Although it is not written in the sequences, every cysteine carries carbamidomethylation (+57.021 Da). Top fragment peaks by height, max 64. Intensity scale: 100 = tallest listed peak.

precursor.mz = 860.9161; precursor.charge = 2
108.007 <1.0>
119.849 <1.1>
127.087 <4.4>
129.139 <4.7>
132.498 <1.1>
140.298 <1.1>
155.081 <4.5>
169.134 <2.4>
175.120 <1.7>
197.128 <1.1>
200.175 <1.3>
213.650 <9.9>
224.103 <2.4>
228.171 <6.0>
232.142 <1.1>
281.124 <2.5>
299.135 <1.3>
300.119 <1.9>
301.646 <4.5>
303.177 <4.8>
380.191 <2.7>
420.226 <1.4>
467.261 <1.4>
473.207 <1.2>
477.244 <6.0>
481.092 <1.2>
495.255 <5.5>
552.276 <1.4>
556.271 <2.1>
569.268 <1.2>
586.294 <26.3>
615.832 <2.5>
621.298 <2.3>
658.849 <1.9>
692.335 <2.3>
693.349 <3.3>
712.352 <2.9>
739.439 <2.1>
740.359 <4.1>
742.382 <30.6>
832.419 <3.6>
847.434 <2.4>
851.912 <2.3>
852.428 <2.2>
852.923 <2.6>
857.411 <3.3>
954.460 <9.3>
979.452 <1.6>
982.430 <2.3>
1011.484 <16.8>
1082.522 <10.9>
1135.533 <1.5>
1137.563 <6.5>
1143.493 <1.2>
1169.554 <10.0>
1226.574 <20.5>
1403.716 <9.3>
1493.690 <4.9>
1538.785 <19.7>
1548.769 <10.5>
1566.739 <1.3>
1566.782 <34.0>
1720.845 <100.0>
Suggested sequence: GPSGPVGSAGPN(+0.98)GVPGEAGR (prob. 99%)
Modified residues: deamidation on N12
Molecular formula: C71H113N23O27
Precursor mass error: +0.0 ppm
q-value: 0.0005
Neutral mass: 1719.818 Da
Labelled peaks: a2 at 127.087, b2 at 155.081, PV-CO internal at 169.134, y1 at 175.120, PV internal at 197.128, b3-H2O at 224.103, y2 at 232.142, b4-H2O at 281.124, b4 at 299.135, y3 at 303.177, a6 at 467.261, b6-H2O at 477.244, b6 at 495.255, b7 at 552.276, y6-NH3 at 569.268, y6 at 586.294, b8-H2O at 621.298, b9-H2O at 692.335, y17^2 at 740.359, y8 at 742.382, prec-H2O^2 at 851.912, y9 at 857.411, y10 at 954.460, b12 at 979.452, y11 at 1011.484, y12 at 1082.522, b14 at 1135.533, y13 at 1169.554, y14 at 1226.574, y18 at 1566.739

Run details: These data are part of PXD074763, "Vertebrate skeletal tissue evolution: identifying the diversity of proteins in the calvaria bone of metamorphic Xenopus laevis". The sample comes from Xenopus laevis. Sample conditions: material: calvaria bone (frontoparietal); time: stage NF60 (metamorphic tadpole). Protein cleavage by trypsin. Instrument = Q Exactive HF-X. Fragment m/z values are singly charged equivalents where a charge could be assigned, and as recorded otherwise.